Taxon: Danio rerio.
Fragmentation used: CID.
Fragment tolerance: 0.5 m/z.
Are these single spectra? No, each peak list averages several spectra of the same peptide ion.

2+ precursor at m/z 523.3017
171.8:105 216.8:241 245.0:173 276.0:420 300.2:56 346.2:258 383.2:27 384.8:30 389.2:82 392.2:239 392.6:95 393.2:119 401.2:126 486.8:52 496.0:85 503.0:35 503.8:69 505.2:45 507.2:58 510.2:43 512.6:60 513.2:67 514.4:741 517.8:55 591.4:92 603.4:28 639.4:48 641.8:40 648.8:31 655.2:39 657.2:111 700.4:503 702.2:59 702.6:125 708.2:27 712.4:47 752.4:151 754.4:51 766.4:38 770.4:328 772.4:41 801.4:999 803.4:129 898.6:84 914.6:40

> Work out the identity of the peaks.
245.0 b2, 276.0 y2, 346.2 b3, 389.2 y3, 392.2 y7-H2O++, 401.2 y7++, 514.4 prec-H2O++, 603.4 y5, 639.4 b6-H2O, 657.2 b6, 700.4 y6, 752.4 b7-H2O, 770.4 b7, 801.4 y7, 898.6 b8, 914.6 y8

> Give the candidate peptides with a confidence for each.
1. MITPTIIKE (confidence 0.99)

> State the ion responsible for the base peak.
What appears at m/z 801.4 is y7, namely the last 7 residues (TPTIIKE), charge 1+.